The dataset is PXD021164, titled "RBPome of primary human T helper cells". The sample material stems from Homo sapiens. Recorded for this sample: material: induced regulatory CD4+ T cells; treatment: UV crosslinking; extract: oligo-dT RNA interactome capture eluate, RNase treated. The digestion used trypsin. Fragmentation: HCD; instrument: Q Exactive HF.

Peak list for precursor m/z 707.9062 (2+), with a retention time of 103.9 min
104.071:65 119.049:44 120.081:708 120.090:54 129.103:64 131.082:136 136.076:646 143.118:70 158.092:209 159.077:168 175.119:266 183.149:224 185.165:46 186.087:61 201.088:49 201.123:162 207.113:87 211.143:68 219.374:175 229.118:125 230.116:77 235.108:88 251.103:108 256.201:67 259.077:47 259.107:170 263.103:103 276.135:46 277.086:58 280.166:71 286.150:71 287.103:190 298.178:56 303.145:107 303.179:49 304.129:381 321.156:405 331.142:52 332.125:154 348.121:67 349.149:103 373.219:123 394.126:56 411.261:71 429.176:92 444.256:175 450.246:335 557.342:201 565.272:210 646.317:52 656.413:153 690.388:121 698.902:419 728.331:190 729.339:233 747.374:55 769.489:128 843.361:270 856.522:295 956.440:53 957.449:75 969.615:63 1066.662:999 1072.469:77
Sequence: [+57.0215]-QYPISLVLAPTR
ID confidence: 0.65
Neutral mass: 1413.798 Da
Peaks accounted for: y10 1066.662; Y immonium 136.076; precursor-18^2 698.902; a2 321.156; y8 856.522; y1 175.119; PI-28 internal 183.149; a1 158.092; y5 557.342; y4 444.256; IS internal 201.123; b2-17 332.125; y6 656.413; y7 769.489; y3 373.219; b2 349.149; b3-17 429.176; PIS-18 internal 280.166; PISL internal 411.261; PI internal 211.143; y9 969.615; b1 186.087; PIS internal 298.178; b2-18 331.142; b5 646.317